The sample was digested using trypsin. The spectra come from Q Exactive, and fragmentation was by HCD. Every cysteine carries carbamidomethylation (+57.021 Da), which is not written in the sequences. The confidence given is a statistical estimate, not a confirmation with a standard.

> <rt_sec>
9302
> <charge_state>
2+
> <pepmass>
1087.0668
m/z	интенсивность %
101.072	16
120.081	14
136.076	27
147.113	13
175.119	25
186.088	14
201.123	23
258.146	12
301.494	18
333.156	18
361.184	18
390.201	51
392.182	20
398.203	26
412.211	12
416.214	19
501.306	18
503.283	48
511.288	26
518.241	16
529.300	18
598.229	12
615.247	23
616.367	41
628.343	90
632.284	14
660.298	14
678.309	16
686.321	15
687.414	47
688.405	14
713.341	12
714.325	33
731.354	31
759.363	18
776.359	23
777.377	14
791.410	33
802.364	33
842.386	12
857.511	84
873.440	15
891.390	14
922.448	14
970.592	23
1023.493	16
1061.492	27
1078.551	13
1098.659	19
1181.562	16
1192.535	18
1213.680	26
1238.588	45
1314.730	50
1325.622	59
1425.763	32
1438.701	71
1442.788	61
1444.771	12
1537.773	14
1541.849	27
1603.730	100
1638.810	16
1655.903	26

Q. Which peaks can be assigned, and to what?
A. y8 at 857.511, y13 at 1442.788, y3 at 390.201, y12 at 1314.730, y4 at 503.283, y6 at 687.414, y5 at 616.367, b7-17 at 714.325, y13-17 at 1425.763, b7 at 731.354, y14 at 1541.849, y11 at 1213.680, y15 at 1655.903, b6-17 at 615.247, y9 at 970.592, y10 at 1098.659, b3 at 333.156, b5 at 518.241, immonium Q at 101.072, internal-GQ at 186.088, immonium F at 120.081, b6 at 632.284, y1 at 147.113, prec-17^2+ at 1078.551, b8-17 at 842.386, b7-18 at 713.341, y2-18 at 258.146

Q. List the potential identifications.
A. FGQGQNVQTDQIGLALLNEK
Estimated probability: 99%

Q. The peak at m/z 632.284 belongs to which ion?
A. That peak, m/z 632.284, is b6: the first 6 residues (FGQGQN), charge 1+.

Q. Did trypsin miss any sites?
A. No missed sites.